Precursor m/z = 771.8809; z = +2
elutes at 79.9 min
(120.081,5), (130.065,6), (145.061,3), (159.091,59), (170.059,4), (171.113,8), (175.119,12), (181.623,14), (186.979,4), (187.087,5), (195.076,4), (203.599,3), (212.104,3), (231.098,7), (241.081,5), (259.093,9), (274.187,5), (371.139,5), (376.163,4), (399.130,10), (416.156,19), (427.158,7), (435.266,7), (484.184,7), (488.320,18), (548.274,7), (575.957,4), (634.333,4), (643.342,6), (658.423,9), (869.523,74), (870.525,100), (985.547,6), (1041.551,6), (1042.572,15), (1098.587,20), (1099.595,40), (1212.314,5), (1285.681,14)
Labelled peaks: immonium W (159.09) | int(GI) (171.11) | y1 (175.12) | int(PN) (212.10) | a2 (231.10) | b2-H2O (241.08) | b2 (259.09) | y2 (274.19) | int(WGGD) (416.16) | b3-H2O (427.16) | y8²⁺ (435.27) | b4-H2O (484.18) | y4 (488.32) | y12-NH3²⁺ (634.33) | y6 (658.42) | y8 (869.52) | y11 (1098.59)
Suggested sequence: EEWGGDPNGITLVR [near certain]
Modifications: none
Molecular formula: C67H103N19O23
Calculated monoisotopic mass: 1541.7474 Da

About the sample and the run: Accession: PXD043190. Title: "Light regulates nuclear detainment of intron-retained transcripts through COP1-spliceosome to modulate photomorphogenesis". The sample is from Arabidopsis thaliana. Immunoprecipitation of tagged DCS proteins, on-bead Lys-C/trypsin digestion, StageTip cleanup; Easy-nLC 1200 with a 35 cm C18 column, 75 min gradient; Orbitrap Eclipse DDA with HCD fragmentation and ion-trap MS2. Experimental condition: genotype: DCS1 overexpression (YFP tag); treatment: immunoprecipitation bait DCS1 (YFP tag). Protease for the digest: trypsin. The experiment used HCD for fragmentation.